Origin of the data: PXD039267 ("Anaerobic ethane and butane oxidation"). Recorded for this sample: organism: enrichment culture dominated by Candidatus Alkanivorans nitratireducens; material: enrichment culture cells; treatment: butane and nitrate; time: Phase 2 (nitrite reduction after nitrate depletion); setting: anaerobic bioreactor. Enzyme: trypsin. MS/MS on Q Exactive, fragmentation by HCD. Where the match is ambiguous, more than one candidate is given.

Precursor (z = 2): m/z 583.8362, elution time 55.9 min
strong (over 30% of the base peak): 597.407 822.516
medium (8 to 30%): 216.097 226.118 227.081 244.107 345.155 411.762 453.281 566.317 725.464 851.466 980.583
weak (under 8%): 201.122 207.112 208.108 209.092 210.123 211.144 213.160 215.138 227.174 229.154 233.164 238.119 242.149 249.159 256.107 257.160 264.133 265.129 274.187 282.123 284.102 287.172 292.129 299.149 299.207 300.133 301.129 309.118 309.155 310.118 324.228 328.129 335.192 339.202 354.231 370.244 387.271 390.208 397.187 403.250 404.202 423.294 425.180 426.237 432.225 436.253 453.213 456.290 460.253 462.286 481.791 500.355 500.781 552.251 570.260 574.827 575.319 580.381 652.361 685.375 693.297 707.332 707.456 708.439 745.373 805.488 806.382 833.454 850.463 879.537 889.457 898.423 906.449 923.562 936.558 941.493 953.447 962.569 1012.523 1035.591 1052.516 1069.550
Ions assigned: 274.187 (y(2)); 387.271 (y(3)); 500.355 (y(4)); 597.407 (y(5)); 299.207 (y(5)++); 725.464 (y(6)); 822.516 (y(7)); 411.762 (y(7)++); 923.562 (y(8)); 462.286 (y(8)++); 980.583 (y(9)); 244.107 (b(2)); 345.155 (b(3)); 570.260 (b(5)); 257.160 (y(2)-NH3); 370.244 (y(3)-NH3); 580.381 (y(5)-NH3); 708.439 (y(6)-NH3); 805.488 (y(7)-NH3); 403.250 (y(7)-NH3++); 453.281 (y(8)-H2O++); 962.569 (y(9)-H2O); 481.791 (y(9)-H2O++); 552.251 (b(5)-H2O); 574.827 (parent-H2O++); 575.319 (parent-NH3++); 211.144 (internal-PI); 213.160 (internal-LV); 226.118 (internal-PQ); 227.174 (internal-IL); 324.228 (internal-PIL); 339.202 (internal-QPI); 423.294 (internal-PILV); 436.253 (internal-PQPI)
Peptide call: WGTPQPILVR
Conf.: 99%
Modifications: none
Elemental formula: C55H87N15O13
Monoisotopic mass: 1165.6608 Da
Precursor mass error: -2.5 ppm
Explained intensity: 70%
Bond coverage: 8 of 9
Order taken from the database: V9-R10